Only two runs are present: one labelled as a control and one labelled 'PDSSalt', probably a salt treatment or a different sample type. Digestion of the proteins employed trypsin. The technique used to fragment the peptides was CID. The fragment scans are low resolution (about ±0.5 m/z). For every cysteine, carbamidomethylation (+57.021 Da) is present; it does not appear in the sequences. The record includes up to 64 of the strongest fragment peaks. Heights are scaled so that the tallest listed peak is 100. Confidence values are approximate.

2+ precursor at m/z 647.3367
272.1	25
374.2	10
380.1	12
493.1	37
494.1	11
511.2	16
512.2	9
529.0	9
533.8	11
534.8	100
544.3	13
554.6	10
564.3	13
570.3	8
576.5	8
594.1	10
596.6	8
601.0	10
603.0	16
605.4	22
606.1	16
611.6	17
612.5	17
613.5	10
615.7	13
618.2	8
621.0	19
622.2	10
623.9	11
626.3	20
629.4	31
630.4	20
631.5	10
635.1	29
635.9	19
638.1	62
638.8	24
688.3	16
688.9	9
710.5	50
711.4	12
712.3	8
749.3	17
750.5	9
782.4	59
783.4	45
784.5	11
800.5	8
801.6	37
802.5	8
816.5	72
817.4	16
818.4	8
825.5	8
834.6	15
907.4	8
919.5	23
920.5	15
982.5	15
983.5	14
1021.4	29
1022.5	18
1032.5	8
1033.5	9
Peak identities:
m/z 638.1: precursor-H2O 2+
m/z 493.1: y5
m/z 635.1: y7
m/z 544.3: b5
m/z 564.3: y6
m/z 494.1: y5 isotope
m/z 374.2: b3
m/z 1033.5: y11
m/z 618.2: y7-NH3
Candidate: M(ox)LLGLN(deam)AAGFGGR - 0.50; else M(ox)LLGLNAAGFGGR as its M+1 isotope - 0.45
The 1 Da shift has two readings: isotope or deamidation.